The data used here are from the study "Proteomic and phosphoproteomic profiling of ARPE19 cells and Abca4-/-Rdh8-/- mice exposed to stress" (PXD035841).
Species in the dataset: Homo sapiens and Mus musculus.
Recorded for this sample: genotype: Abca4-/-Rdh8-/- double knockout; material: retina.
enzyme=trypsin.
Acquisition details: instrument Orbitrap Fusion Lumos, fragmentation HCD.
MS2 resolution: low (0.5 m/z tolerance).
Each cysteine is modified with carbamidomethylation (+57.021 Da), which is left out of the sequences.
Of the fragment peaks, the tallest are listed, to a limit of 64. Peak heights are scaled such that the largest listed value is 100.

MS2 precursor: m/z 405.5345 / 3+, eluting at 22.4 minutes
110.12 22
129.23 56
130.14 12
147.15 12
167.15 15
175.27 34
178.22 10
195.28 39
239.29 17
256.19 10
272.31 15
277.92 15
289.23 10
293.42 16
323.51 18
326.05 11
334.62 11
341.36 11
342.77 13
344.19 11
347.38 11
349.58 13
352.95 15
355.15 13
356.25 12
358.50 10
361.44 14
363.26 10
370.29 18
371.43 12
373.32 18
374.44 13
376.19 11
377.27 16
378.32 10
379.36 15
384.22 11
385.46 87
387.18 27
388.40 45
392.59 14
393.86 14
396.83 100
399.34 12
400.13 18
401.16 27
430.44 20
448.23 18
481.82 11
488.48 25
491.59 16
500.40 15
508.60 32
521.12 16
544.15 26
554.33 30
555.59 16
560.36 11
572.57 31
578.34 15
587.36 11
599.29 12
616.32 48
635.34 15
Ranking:
  AGAGVGSHSSTQR (secure, 99%)
Elemental formula: C47H79N19O19
Calculated monoisotopic mass: 1213.5800 Da
Precursor mass error: +1.4 ppm
Explained intensity: 16%
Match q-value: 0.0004
Peaks accounted for: 175.27 -> y1 | 578.34 -> y5 | 430.44 -> y8(2+) | 508.60 -> y10(2+) | 572.57 -> y12(2+) | 129.23 -> b2 or b4(2+) | 110.12 -> imm H